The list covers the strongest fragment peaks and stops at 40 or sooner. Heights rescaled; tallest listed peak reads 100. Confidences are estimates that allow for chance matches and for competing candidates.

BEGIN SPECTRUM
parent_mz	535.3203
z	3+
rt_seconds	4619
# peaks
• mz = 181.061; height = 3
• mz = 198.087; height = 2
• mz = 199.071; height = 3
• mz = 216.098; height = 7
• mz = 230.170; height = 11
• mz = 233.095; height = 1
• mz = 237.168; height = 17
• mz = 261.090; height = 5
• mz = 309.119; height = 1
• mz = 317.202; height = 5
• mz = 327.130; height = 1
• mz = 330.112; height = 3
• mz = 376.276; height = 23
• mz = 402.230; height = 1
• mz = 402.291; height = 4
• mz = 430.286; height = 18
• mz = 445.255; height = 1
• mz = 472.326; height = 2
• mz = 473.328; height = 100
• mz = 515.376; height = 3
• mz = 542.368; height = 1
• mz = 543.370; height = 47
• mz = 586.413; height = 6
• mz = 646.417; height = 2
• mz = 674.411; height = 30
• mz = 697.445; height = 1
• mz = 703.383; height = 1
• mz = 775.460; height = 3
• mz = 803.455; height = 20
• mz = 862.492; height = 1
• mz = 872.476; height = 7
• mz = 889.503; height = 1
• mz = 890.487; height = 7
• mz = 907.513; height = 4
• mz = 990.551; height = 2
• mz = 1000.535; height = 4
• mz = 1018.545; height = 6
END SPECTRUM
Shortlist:
* (tmt)-SIIMESQLPK(tmt) (0.99)
Modifications: a TMT 6/10/11-plex tag on the N-terminus and a TMT 6/10/11-plex tag on K10
Elemental formula: C66[13C]8H128N14[15N]2O20S
Precursor mass error: -1.9 ppm
Matched intensity: 94%
Backbone bonds with an ion: 9 of 9
Precursor neutral mass: 1602.939 Da
Order not fixed by the main ion series: none
Peak identities: 376.276 y1, 473.328 y2, 237.168 y2++, 586.413 y3, 317.202 b1, 430.286 b2, 543.370 b3, 674.411 b4, 803.455 b5, 890.487 b6, 1018.545 b7, 697.445 y4-NH3, 872.476 b6-H2O, 1000.535 b7-H2O, 402.291 a2, 515.376 a3, 646.417 a4, 775.460 a5, 862.492 a6, 990.551 a7, 198.087 int SQ-H2O, 216.098 int SQ, 233.095 int ME-CO, 261.090 int ME, 230.170 tag ion

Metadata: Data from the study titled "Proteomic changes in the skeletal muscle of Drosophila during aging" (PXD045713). The sample comes from Drosophila melanogaster. Sample details: run type: fraction series; strain: w1118; material: thorax (skeletal muscle), male; mixed conditions: age 1 week and 8 weeks; fraction: 1. The proteins were cleaved with trypsin. Precursors were fragmented using HCD; instrument: Orbitrap Fusion.